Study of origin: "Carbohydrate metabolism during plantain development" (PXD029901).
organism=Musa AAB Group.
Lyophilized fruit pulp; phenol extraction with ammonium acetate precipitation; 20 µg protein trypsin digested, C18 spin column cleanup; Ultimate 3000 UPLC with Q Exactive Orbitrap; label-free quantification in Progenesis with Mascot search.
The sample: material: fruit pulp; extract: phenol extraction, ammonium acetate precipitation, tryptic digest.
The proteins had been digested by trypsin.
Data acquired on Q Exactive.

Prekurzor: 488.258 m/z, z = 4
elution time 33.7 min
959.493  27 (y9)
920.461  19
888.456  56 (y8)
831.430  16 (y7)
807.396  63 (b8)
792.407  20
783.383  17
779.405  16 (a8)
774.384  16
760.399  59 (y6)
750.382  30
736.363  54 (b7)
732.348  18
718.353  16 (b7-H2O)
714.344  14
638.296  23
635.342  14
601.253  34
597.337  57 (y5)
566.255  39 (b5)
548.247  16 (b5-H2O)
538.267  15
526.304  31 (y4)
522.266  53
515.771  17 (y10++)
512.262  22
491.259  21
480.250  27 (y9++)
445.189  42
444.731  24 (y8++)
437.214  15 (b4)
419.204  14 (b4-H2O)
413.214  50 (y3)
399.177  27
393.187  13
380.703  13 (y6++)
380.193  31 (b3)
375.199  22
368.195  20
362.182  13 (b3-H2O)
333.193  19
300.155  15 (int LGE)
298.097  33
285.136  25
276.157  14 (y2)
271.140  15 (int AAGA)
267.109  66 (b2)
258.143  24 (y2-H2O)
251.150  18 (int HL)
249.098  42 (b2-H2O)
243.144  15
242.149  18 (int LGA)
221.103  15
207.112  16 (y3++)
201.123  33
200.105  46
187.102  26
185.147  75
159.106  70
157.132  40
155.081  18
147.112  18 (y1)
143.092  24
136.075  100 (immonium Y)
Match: EHLGELGALAAGAYALHEK (confident, 99%)
Mods: none | Elemental formula: C87H136N24O27 | Calculated mass: 1949.0007 Da | Backbone bonds with an ion: 16 of 18 | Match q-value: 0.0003 | Measured neutral mass: 1949.003 Da | Stretches of unproven order: E1-H2, L6-G7